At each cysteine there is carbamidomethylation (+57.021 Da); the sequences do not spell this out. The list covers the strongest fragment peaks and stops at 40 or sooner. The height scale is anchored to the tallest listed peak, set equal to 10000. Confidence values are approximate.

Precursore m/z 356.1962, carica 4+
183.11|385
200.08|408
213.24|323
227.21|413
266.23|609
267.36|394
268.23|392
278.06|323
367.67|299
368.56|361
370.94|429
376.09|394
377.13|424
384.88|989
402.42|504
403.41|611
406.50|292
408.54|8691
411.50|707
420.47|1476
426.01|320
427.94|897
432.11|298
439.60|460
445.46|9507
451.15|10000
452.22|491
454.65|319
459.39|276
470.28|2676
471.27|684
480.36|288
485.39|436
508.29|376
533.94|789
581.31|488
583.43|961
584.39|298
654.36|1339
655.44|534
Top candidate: AQRPDTVALWHK
P(correct): 99%
Calculated mass: 1420.7575 Da
Mass error: -1.3 ppm
Bonds covered: 8 of 11
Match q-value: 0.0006
Organism: Bdellovibrio bacteriovorus
Order not shown by the fragments: T6-V7, W10-K12
Peak identities: [(470.28, "y3"), (583.43, "y4"), (654.36, "y5"), (427.94, "y7(2+)"), (485.39, "y8(2+)"), (533.94, "y9(2+)"), (408.54, "y10(3+)"), (451.15, "y11(3+)"), (200.08, "b2"), (384.88, "b7(2+)"), (420.47, "b8(2+)"), (183.11, "b2-NH3"), (471.27, "y3 M+1"), (584.39, "y4 M+1"), (655.44, "y5 M+1")]

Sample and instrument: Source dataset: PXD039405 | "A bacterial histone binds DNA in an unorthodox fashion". Sample details: organism: Bdellovibrio bacteriovorus; material: cells; extract: sucrose gradient top fraction (soluble cytosolic proteins); method: LTQ Orbitrap Velos, CID, 120 min stepped gradient. The sample was digested using trypsin. Fragment ions were generated by CID. Fragment m/z values are accurate only to about 0.5.